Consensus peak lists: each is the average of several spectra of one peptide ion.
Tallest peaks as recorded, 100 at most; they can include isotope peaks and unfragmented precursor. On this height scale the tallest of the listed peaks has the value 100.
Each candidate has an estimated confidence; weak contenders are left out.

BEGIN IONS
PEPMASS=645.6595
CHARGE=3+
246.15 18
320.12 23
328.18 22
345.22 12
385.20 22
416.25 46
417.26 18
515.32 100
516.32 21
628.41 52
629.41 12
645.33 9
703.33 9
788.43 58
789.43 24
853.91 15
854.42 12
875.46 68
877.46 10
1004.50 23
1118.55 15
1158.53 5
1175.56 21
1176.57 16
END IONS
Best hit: [Acetyl]-SVVGFDLGNESC[Carbamidomethyl]IVAVAR
P(correct): 99%
PTMs: acetylation on the N-terminus and carbamidomethylation on C12 | Monoisotopic mass: 1933.9568 Da | Share of listed intensity explained: 96% | Order taken from the database: S1-V2, F5-L7, A17-R18
Peak labels: 515.32: y5, 875.46: y8, 788.43: y7, 628.41: y6, 416.25: y4, 789.43: y7+i, 1004.50: y9, 320.12: int. GFD, 385.20: b4, 328.18: b3, 516.32: y5+i, 1175.56: y11, 246.15: y2, 417.26: y4+i, 1176.57: y11+i, 1118.55: y10, 853.91: y16^2, 854.42: y16^2+i, 345.22: y3, 629.41: y6+i, 1158.53: y11-NH3

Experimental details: organism=Zea mays. Fragmentation | CID.